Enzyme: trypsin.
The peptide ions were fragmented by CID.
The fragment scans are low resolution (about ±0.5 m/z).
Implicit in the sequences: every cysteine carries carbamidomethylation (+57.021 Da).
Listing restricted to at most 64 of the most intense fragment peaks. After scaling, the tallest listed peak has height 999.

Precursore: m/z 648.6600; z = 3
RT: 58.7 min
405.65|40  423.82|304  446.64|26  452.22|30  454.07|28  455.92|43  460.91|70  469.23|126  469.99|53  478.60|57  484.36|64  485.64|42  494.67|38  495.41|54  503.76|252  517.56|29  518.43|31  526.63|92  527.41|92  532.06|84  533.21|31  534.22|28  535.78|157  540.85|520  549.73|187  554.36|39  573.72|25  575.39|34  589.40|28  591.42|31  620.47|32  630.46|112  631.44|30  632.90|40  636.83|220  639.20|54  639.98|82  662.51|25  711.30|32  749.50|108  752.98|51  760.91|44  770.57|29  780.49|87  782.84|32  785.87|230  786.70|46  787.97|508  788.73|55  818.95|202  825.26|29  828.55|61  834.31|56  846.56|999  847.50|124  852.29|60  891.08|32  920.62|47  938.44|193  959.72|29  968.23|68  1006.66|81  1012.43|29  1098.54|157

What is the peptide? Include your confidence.
LQLHGACGTCPSSTITLK
Probability correct: 0.99

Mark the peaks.
423.82,y8^2+
503.76,y9^2+
540.85,b10-H2O^2+
549.73,b10^2+
554.36,y10^2+
575.39,y5
620.47,b6
662.51,y6
749.50,y7
780.49,b7
828.55,y8-H2O
846.56,y8
847.50,y8 M+1
938.44,b9
1006.66,y9
1098.54,b10